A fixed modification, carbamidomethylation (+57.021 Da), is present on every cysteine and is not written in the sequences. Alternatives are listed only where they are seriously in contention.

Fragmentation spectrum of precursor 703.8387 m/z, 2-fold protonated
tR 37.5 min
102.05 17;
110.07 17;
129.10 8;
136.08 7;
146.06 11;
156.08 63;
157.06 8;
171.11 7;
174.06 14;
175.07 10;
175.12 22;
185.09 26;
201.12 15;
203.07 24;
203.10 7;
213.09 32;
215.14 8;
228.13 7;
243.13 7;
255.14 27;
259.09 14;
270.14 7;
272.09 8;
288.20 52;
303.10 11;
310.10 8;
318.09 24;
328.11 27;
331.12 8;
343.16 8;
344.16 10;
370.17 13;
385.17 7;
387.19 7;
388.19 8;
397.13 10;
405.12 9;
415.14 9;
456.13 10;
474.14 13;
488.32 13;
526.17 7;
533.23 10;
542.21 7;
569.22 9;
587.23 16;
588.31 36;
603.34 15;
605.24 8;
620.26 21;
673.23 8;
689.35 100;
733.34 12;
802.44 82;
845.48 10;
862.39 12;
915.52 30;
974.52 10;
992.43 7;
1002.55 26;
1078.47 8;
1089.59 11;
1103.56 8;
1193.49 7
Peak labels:
- 175.12: y1 +R
- 288.20: y2 +I
- 588.31: y5 +GQD
- 689.35: y6 +T
- 802.44: y7 +I
- 915.52: y8 +L
- 1002.55: y9 +S
- 1089.59: y10 +S
- 203.07: b2 +SD
- 318.09: b3 +D
- 405.12: b4 +S
- 605.24: b6 +SL
- 474.14: b5-H2O
- 587.23: b6-H2O
- 175.07: a2
- 201.12: int SL
- 215.14: int IT
Sequence: SDDSSLITGQDIR (99%)
PTMs: none; From protein: Dehydrogenase/reductase SDR family member 6 (LOC116290964, A0A6P8HG57); Position in protein: 233-245; Cleavage: one end was not made by the enzyme; Order not shown by the fragments: S1-D2, G9-D11

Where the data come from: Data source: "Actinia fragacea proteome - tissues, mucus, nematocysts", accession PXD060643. Organism(s): Actinia fragacea. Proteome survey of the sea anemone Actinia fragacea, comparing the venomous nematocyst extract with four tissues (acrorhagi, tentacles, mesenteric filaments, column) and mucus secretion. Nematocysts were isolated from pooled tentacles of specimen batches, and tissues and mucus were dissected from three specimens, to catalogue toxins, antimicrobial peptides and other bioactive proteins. Sample conditions: extract: SDT buffer protein extract, trypsin digest. The enzyme used for digestion was trypsin. MS2 spectra: HCD, acquired on Q Exactive HF.